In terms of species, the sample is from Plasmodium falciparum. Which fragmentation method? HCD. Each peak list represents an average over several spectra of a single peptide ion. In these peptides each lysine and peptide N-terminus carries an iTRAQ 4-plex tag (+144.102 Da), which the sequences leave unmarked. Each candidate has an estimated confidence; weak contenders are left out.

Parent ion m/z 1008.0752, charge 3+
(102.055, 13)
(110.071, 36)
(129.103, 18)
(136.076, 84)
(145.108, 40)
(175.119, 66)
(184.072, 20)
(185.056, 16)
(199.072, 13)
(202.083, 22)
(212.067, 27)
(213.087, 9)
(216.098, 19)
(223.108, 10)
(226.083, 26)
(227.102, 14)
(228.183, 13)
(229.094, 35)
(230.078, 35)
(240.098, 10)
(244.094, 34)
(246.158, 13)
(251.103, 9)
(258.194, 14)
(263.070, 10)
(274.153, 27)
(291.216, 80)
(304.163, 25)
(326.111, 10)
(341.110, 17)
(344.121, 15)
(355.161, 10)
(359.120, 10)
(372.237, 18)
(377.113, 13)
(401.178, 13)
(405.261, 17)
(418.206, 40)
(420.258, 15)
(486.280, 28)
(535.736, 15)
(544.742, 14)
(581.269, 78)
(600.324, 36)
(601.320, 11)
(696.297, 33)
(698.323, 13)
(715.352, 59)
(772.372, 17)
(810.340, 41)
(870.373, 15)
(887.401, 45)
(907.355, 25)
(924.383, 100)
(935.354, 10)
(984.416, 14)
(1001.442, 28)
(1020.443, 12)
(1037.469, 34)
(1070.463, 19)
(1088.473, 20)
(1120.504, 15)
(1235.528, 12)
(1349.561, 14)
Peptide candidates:
* LNNNDGDNSYDNENDM[Oxidation]INNDYNER | 99%
Molecular formula: C116[13C]3H176N37[15N]O53S; Calculated monoisotopic mass: 3021.2037 Da; Residues whose order the peaks leave open: Y10-M16
Peaks accounted for: 102.06 Imm-E; 136.08 Imm-Y; 145.11 whole tag; 175.12 y1; 184.07 int NS-H2O; 202.08 int NS; 216.10 int NE-CO; 223.11 int SY-CO; 226.08 int NE-H2O; 229.09 int NN; 230.08 int ND; 244.09 int NE; 251.10 int SY; 258.19 b1; 263.07 int DM[Oxidation]; 304.16 y2; 341.11 int DNE-H2O; 344.12 int NND; 359.12 int DNE; 372.24 b2; 377.11 int NDM[Oxidation]; 401.18 y3-NH3; 418.21 y3; 486.28 b3; 581.27 y4; 600.32 b4; 601.32 b4 isotope; 696.30 y5; 698.32 b5-NH3; 715.35 b5; 772.37 b6; 810.34 y6; 870.37 b7-NH3; 887.40 b7; 907.36 y7-NH3; 924.38 y7; 984.42 b8-NH3; 1001.44 b8; 1020.44 y8-NH3; 1037.47 y8; 1070.46 b9-H2O; 1088.47 b9; 1120.50 y9-CH4SO; 1235.53 y10-CH4SO; 1349.56 y11-CH4SO